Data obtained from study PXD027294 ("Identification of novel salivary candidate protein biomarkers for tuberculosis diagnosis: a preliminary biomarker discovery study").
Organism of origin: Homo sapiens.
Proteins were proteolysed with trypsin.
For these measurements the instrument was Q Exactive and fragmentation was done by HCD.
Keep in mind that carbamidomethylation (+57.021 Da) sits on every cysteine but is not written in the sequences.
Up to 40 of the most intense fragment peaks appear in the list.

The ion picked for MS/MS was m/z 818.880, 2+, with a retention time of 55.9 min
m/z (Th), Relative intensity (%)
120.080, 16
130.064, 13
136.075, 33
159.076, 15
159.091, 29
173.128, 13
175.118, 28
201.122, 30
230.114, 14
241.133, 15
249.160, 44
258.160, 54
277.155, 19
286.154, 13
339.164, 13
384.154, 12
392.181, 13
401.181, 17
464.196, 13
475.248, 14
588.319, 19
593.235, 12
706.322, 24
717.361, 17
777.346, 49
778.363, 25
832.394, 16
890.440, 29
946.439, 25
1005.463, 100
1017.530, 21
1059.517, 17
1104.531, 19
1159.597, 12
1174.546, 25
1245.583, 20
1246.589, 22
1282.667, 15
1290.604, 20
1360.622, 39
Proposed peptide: IYDADLNDEWVQR - almost certain, 99%
Modifications: none
Molecular formula: C72H105N19O25
Calculated monoisotopic mass: 1635.7529 Da
Bonds covered: 9 of 12
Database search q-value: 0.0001
Protein match: Cystatin-S (CST4, P01036)
Position in protein: 34-46
Cleavage: one end was not made by the enzyme
Stretches of unproven order: I1-Y2, W10-Q12
Peaks accounted for: 136.075 -> immonium Y, 159.091 -> immonium W, 175.118 -> y1, 249.160 -> a2, 277.155 -> b2, 286.154 -> y2-NH3, 392.181 -> b3, 588.319 -> y4, 717.361 -> y5, 832.394 -> y6, 946.439 -> y7, 1059.517 -> y8, 1174.546 -> y9, 1245.583 -> y10, 1246.589 -> y10 iso1, 1360.622 -> y11